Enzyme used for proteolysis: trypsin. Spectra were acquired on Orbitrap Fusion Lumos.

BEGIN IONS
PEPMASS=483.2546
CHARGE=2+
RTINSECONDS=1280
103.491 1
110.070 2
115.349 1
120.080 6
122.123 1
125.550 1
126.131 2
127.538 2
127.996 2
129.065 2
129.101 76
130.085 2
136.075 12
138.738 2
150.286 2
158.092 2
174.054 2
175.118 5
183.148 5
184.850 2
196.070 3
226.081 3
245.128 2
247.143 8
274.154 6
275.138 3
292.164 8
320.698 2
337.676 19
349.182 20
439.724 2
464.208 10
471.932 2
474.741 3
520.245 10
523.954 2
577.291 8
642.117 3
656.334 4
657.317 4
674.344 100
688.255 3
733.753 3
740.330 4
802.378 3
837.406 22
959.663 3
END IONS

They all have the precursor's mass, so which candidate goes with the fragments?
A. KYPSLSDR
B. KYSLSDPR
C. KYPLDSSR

C. b and y ions matched: 6 for A, 5 for B and 8 for C.

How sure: 0.99
Peaks accounted for: 136.075 imm(Y), 158.092 y1-NH3, 175.118 y1, 274.154 b2-H2O, 275.138 b2-NH3, 292.164 b2, 337.676 y6²⁺, 349.182 y3, 464.208 y4, 474.741 parent-NH3²⁺, 577.291 y5, 656.334 y6-H2O, 657.317 y6-NH3, 674.344 y6, 837.406 y7